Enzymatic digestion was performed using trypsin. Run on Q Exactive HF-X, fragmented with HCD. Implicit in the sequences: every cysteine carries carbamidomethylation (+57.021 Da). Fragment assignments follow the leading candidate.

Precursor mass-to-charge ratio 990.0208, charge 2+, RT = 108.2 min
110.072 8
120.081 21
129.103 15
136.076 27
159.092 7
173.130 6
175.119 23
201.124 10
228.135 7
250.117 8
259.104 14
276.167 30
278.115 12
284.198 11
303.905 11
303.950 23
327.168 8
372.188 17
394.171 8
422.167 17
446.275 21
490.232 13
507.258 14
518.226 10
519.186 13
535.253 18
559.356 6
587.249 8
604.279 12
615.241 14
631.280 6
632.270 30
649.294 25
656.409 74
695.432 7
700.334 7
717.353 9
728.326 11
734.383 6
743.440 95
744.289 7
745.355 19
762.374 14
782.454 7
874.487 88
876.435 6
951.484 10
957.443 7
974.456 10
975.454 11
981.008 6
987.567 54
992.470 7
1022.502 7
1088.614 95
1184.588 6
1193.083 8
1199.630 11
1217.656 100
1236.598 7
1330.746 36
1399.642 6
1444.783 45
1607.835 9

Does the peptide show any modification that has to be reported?
Nope.

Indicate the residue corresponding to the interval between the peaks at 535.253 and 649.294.
A gap of 114.041 fits asparagine (N), residue mass 114.043.

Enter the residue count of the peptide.
It has 18 residues.

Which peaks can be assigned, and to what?
Y immonium 136.076
a2 173.130
y1 175.119
b2 201.124
internal NL 228.135
internal NY-CO 250.117
internal SGN 259.104
y2 276.167
internal NY 278.115
internal LGI 284.198
b4 372.188
internal SGNY 422.167
y4 446.275
a5 507.258
b5-NH3 518.226
b5 535.253
y5 559.356
b6-H2O 631.280
b6-NH3 632.270
b6 649.294
y6 656.409
a7 734.383
y7 743.440
b7-NH3 745.355
b7 762.374
y8 874.487
b9-H2O 974.456
b9-H2O isotope 975.454
prec-H2O++ 981.008
y9 987.567
b9 992.470
y10 1088.614
y11 1217.656
b11 1236.598
y12 1330.746
y13 1444.783
y14 1607.835

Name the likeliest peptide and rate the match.
ISGNYNLETLMSPLGITR
Conf.: 99%
Not ruled out: -

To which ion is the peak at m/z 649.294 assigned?
m/z 649.294, ion b6, the first 6 residues (ISGNYN), charge 1+.

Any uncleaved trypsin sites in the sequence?
No missed sites.

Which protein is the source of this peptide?
Alpha-1-antitrypsin 1-5 (Serpina1e, Q00898), residues 311 to 328.